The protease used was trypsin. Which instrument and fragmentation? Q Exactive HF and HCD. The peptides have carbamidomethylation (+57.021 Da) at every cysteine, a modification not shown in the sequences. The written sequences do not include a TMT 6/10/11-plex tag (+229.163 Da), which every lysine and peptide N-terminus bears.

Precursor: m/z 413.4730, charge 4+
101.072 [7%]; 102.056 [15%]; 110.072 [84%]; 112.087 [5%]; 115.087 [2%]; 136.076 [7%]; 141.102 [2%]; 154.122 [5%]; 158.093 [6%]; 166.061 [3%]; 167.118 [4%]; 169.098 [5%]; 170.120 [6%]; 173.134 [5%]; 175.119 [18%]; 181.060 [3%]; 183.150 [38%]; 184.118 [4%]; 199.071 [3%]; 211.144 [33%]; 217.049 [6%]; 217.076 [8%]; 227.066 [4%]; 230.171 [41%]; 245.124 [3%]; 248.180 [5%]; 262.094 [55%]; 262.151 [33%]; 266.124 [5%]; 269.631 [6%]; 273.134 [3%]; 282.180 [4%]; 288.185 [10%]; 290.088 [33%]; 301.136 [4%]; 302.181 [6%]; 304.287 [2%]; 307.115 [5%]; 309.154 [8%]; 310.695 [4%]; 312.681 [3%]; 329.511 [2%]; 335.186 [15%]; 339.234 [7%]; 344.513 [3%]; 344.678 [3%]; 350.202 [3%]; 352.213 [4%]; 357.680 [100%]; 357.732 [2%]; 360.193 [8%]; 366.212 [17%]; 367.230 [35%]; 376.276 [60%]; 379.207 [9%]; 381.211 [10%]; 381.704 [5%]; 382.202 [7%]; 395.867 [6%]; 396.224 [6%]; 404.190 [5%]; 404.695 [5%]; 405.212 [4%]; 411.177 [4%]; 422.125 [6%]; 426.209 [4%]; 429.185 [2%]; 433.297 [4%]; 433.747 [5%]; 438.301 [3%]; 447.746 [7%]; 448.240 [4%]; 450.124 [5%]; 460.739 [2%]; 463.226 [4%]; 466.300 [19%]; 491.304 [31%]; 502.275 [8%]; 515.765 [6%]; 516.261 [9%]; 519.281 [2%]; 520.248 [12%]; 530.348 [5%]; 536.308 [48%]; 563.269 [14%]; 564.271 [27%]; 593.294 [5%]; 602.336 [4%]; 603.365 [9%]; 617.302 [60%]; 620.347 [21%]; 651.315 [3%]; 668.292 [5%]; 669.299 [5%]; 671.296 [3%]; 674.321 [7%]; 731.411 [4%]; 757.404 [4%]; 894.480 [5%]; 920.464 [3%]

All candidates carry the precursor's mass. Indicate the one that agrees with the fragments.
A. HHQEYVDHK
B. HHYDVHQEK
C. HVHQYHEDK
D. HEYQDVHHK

Result: C, HVHQYHEDK.

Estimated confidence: 90%
Annotation: {"H immonium": 110.072, "y1": 376.276, "tag ion": 230.171, "b1": 367.230, "y2": 491.304, "y3": 620.347, "b2": 466.300, "b4^2": 366.212, "E immonium": 102.056, "y4^2": 379.207, "y6-NH3^2": 516.261, "b3": 603.365, "Y immonium": 136.076, "b5^2": 447.746, "a1": 339.234, "Q immonium": 101.072, "y7^3": 395.867, "y6-H2O^2": 515.765, "b3^2": 302.181, "b5": 894.480, "y7^2": 593.294, "b1^2": 184.118, "y3-H2O": 602.336, "y4": 757.404, "b4": 731.411, "a2": 438.301, "b6^3": 344.513, "y5": 920.464, "y5^2": 460.739, "int. HQY": 429.185}